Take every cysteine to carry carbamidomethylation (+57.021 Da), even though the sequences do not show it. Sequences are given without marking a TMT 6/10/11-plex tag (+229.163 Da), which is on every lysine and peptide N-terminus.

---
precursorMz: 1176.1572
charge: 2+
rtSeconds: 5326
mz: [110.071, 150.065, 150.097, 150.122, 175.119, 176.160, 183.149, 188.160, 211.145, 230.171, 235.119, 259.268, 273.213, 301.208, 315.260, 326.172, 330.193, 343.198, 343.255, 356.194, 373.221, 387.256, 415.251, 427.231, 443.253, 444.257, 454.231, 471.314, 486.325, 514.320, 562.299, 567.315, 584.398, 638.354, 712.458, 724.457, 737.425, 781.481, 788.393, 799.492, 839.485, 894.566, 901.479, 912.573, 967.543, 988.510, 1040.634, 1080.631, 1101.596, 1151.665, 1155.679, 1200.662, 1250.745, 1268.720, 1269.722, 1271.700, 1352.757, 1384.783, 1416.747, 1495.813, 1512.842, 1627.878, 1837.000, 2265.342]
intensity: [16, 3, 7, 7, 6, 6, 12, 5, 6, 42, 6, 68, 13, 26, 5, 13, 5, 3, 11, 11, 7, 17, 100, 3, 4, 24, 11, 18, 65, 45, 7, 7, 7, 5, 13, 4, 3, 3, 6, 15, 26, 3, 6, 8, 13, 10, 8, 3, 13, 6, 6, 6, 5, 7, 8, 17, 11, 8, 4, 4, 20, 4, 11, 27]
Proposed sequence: ANVPLDQIAVLSIGTGEAPTR
Match probability: 0.99
Mods: only the fixed ones; Chemical formula: C100[13C]4H176N27[15N]O33; Theoretical neutral mass: 2350.3059 Da; Explained intensity: 65%; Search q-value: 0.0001; Protein match: Putative sporulation hydrolase CotR (cotR, O06996); Protein's organism: Bacillus subtilis; Neutral mass: 2350.300 Da
Peaks accounted for: 175.119: y1, 183.149: PL-CO internal, 211.145: PL internal, 230.171: cleaved tag, 273.213: a1, 301.208: b1, 326.172: PLD internal, 356.194: y3-NH3, 373.221: y3, 387.256: a2, 415.251: b2, 427.231: y4-NH3, 444.257: y4, 454.231: PLDQ internal, 486.325: a3, 514.320: b3, 567.315: PLDQI internal, 638.354: PLDQIA internal, 724.457: b5, 788.393: y8, 839.485: b6, 901.479: y9, 967.543: b7, 988.510: y10, 1080.631: b8, 1101.596: y11, 1151.665: b9, 1200.662: y12, 1250.745: b10, 1271.700: y13, 1384.783: y14, 1495.813: y15-NH3, 1512.842: y15, 1627.878: y16

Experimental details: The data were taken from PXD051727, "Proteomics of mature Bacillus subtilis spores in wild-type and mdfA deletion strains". This sample is of Bacillus subtilis PY79 origin. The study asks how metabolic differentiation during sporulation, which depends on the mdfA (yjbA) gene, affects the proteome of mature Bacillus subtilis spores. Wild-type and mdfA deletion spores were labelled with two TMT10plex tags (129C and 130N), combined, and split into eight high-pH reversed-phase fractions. Recorded for this sample: strain: PY79; material: mature spores; extract: high pH reversed-phase peptide fraction; fraction: 6. Digestion protease: trypsin. Mass spectrometer used: Orbitrap Fusion.